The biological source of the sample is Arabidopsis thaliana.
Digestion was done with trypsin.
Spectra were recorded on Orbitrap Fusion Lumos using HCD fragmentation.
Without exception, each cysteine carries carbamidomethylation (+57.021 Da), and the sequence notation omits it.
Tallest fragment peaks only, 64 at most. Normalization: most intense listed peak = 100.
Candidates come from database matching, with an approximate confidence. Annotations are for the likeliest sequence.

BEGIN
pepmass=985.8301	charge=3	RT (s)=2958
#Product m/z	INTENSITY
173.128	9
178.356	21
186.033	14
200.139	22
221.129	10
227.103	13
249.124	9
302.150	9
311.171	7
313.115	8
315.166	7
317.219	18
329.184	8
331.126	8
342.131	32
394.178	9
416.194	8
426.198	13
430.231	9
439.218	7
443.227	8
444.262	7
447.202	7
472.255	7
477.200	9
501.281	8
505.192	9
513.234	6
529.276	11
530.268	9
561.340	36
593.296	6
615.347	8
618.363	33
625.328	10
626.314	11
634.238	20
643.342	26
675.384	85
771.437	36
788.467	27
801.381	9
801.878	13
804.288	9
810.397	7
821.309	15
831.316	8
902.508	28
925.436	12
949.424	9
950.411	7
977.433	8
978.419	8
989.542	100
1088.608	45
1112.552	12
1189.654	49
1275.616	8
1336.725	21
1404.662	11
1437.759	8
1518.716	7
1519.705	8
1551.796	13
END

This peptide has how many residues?
Residue count: 28.

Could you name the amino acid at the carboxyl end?
K, that is, lysine.

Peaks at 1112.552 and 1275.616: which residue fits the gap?
gap=163.064; residue=tyrosine (Y); residue mass=163.063

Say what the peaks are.
317.22 (y(3) +GIK); 561.34 (y(5) +PF); 618.36 (y(6) +G); 675.38 (y(7) +G); 788.47 (y(8) +L); 902.51 (y(9) +N); 989.54 (y(10) +S); 1088.61 (y(11) +V); 1189.65 (y(12) +T); 1336.73 (y(13) +F); 1437.76 (y(14) +T); 200.14 (b(2) +AK); 329.18 (b(3) +E); 443.23 (b(4) +N); 643.34 (b(6) +SL); 771.44 (b(7) +K); 1112.55 (b(10) +PED); 1275.62 (b(11) +Y); 1404.66 (b(12) +E); 1518.72 (b(14) +GG); 311.17 (b(3)-H2O); 426.20 (b(4)-NH3); 513.23 (b(5)-NH3); 625.33 (b(6)-H2O); 626.31 (b(6)-NH3); 801.38 (b(15)-H2O++); 925.44 (b(17)-H2O++); 615.35 (a(6)); 221.13 (internal-TF-CO); 227.10 (internal-PE); 249.12 (internal-TF); 302.15 (internal-GPF); 313.12 (internal-ENS-H2O); 315.17 (internal-NSL); 331.13 (internal-ENS); 342.13 (internal-PED); 505.19 (internal-PEDY); 634.24 (internal-PEDYE); 801.88 (b(15)-H2O++ isotope)

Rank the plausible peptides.
* AKENSLKPEDYEGGTFTVSNLGGPFGIK (confidence 0.99)

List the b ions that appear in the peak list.
b2, b3, b4, b6, b7, b10, b11, b12 and b14.

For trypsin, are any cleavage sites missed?
1, namely after K2.

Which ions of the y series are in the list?
y3, y5, y6, y7, y8, y9, y10, y11, y12, y13 and y14.